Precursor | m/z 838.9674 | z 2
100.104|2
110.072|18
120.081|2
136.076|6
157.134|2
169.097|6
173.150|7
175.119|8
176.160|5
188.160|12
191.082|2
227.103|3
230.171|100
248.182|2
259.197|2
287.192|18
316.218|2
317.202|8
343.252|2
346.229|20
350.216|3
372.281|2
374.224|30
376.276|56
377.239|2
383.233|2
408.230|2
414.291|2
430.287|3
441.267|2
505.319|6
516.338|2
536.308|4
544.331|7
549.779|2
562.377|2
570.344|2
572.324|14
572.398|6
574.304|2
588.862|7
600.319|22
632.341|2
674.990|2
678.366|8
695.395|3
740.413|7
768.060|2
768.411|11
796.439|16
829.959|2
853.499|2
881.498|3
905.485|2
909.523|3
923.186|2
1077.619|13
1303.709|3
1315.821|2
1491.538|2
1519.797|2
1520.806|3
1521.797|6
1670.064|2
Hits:
1. [TMT6plex]-GSPEPAITW[Trp->Kynurenin]EK[TMT6plex] (0.90)
Modifications: a TMT 6/10/11-plex tag on the N-terminus, oxidation to kynurenine on W9 and a TMT 6/10/11-plex tag on K11; Formula: C70[13C]8H123N15[15N]2O23; Calculated monoisotopic mass: 1675.9187 Da; Precursor mass error: +0.9 ppm; Protein's organism: Mus musculus; Residues the ladder does not order: P3-E4, P5-A6
What each peak is: 230.171 -> cleaved tag | 376.276 -> y1 | 374.224 -> b2 | 600.319 -> b4 | 346.229 -> a2 | 287.192 -> b1 | 796.439 -> y4 | 572.324 -> a4 | 1077.619 -> y7 | 768.411 -> b6 | 678.366 -> y3-NH3 | 740.413 -> a6 | 505.319 -> y2 | 169.097 -> int PA | 881.498 -> b7 | 909.523 -> y5 | 1303.709 -> y9 | 695.395 -> y3 | 227.103 -> int PE | 259.197 -> a1 | 829.959 -> precursor-H2O++ | 853.499 -> a7

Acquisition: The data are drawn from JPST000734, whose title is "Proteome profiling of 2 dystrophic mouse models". Origin (species): Mus musculus. Sample conditions: strain: C57BL/6 background; material: tibialis anterior muscle; health: mixed: healthy and Duchenne muscular dystrophy models; time: 80 weeks of age; multiplexed genotypes: wild type, mdx, mdx52 (3 mice each); fraction: IEF fraction 57. Proteolysis was carried out with trypsin. Fragmentation by HCD; spectra measured on Q Exactive.